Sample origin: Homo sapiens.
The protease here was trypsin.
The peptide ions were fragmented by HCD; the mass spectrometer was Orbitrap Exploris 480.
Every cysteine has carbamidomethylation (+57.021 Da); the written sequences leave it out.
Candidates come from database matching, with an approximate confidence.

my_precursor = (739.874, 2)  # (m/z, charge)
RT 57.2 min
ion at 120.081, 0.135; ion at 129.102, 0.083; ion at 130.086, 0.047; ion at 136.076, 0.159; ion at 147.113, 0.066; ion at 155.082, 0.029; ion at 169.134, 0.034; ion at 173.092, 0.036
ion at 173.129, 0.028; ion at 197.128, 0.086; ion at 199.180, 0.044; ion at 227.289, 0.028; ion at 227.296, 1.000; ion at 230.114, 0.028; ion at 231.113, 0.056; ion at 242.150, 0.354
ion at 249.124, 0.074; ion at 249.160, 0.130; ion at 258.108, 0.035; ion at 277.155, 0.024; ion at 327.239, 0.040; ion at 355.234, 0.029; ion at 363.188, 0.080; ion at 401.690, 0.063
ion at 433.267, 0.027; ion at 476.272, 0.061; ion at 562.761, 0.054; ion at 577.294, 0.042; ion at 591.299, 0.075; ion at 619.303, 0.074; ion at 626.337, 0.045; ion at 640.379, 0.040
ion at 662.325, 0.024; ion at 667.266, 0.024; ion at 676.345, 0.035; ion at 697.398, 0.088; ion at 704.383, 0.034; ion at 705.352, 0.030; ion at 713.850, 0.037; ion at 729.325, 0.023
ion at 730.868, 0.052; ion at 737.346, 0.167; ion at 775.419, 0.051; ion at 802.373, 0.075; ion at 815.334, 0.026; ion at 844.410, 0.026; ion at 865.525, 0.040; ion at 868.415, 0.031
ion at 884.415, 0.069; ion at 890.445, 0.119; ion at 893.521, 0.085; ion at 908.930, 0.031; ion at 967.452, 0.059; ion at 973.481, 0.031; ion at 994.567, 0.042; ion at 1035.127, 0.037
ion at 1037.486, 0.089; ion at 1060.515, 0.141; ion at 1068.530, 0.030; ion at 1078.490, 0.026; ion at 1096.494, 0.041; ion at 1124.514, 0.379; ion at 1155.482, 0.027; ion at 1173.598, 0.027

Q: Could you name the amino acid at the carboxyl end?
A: K = lysine.

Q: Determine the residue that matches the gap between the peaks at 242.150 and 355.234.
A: The difference is 113.084, which corresponds to leucine or isoleucine (L/I), residue mass 113.084.

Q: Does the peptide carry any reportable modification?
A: Yes, it carries oxidation on M6.

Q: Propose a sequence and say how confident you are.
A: GALLSM(+15.99)DALDLTDK
Confidence: 0.99

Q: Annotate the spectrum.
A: y1-H2O (129.102); y1-NH3 (130.086); y1 (147.113); b3 (242.150); a4 (327.239); b4 (355.234); y3 (363.188); y4 (476.272); y10(2+) (562.761); y5 (591.299); y11(2+) (619.303); y6 (704.383); parent-H2O(2+) (730.868); y7 (775.419); y8 (890.445); y9-CH4SO (973.481); y9 (1037.486); y10-CH4SO (1060.515); y10 (1124.514); y11-CH4SO (1173.598)

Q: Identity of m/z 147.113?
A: m/z 147.113 represents y1, namely the last residue (K), charge 1+.

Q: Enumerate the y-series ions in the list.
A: y1, y3, y4, y5, y6, y7, y8, y9, y10 and y11.